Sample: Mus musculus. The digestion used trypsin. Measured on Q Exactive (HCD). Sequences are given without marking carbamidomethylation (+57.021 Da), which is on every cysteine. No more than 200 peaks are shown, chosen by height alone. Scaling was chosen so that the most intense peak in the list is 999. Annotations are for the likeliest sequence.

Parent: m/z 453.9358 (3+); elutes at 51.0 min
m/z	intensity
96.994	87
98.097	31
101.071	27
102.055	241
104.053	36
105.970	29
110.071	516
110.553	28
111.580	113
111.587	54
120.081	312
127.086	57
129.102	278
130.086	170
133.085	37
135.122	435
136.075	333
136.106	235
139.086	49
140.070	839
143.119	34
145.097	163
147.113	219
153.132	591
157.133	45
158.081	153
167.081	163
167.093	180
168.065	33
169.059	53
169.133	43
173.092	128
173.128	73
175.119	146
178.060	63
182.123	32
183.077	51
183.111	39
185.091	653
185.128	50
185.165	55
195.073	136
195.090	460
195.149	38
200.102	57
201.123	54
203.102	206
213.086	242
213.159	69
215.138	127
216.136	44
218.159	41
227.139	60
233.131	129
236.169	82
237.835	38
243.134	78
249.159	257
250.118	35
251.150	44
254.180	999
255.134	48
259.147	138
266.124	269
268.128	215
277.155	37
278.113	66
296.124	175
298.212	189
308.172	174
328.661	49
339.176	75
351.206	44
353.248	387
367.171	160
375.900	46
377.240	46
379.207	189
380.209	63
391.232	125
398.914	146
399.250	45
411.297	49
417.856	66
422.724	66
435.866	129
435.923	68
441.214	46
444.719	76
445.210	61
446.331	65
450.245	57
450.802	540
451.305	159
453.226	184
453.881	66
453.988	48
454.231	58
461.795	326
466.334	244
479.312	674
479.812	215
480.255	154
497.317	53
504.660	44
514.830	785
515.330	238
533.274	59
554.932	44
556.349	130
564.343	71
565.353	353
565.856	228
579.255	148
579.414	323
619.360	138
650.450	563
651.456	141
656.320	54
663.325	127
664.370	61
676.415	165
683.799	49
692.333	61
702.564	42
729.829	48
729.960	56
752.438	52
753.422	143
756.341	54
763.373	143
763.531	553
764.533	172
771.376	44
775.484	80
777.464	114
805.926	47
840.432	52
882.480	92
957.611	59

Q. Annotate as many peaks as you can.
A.
ion	m/z
y2+	254.180
y10++	514.830
y9++	479.312
y1+	153.132
y6+	650.450
y7+	763.531
y8++	450.802
H immonium	110.071
y1-H2O+	135.122
y3+	353.248
y11++	565.353
y5+	579.414
int AGH	266.124
y4+	466.334
b2-H2O+	213.086
a1+	102.055
y10++ iso1	515.330
y1-NH3+	136.106
y11++ iso1	565.856
y9++ iso1	479.812
a2+	203.102
int AGHL	379.207
int LAL	298.212
int GHL	308.172
y7+ iso1	764.533
int TA-CO	145.097
int TAGH	367.171
y8++ iso1	451.305
b6-H2O+	579.255
b8-H2O+	763.373
y6+ iso1	651.456
y11-H2O++	556.349
int TA	173.092
y2-H2O+	236.169
int VT-CO	173.128
int LV	213.159
int AGHL iso1	380.209
b7-H2O+	692.333
y9+	957.611
int LV-CO	185.165
int VT	201.123
int LA	185.128
int LALL	411.297
y11+++	377.240
int LA-CO	157.133
int HL	251.150
int VT-H2O	183.111

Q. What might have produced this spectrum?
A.
1. ETTAGHLALLVTK[+6.0201], probability 99%